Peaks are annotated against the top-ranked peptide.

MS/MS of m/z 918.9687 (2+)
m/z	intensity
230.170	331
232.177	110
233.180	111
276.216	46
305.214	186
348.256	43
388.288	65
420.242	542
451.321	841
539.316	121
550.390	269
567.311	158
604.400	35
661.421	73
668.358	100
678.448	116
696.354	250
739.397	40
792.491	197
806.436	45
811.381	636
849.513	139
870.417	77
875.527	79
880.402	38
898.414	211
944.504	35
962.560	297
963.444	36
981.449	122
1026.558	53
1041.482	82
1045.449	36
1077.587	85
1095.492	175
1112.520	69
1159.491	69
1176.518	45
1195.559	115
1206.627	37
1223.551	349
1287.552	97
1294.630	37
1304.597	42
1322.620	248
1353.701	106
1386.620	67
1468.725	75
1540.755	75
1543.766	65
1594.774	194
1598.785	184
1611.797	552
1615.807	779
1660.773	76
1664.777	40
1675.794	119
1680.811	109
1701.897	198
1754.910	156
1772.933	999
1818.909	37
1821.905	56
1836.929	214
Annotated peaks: 451.321 (y1); 550.390 (y2); 678.448 (y3); 792.491 (y4); 1026.558 (y6); 420.242 (b1); 567.311 (b2); 696.354 (b3); 811.381 (b4); 898.414 (b5); 1045.449 (b6); 1159.491 (b7); 1287.552 (b8); 1386.620 (b9); 661.421 (y3-NH3); 875.527 (y5-CH4SO); 962.560 (y6-CH4SO); 1077.587 (y7-CH4SO); 1206.627 (y8-CH4SO); 1353.701 (y9-CH4SO); 880.402 (b5-H2O); 981.449 (b6-CH4SO); 1095.492 (b7-CH4SO); 1223.551 (b8-CH4SO); 1322.620 (b9-CH4SO); 539.316 (a2); 668.358 (a3); 870.417 (a5); 1836.929 (precursor); 305.214 (cleaved tag)
Leading candidate: (+304.21)-DFEN(+0.98)SM(+15.99)NQVK(+304.21), 99%
PTMs: a TMTpro tag on the N-terminus, deamidation on N4, oxidation on M6 and a TMTpro tag on K10
Molecular formula: C66[13C]14H127N15[15N]4O27S
Theoretical neutral mass: 1835.9221 Da
Backbone bonds with an ion: 9 of 9
Protein match: Enoyl-CoA delta isomerase 2 (ECI2, O75521)
Protein positions: 42-51
Protein's organism: Homo sapiens

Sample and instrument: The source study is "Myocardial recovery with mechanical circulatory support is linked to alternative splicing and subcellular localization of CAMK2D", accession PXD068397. The sample was sourced from Homo sapiens. The digestion used trypsin. Acquisition instrument: Q Exactive HF-X. These are deconvoluted peaks, so an ion of higher charge, the precursor included, can appear at its 1+ m/z.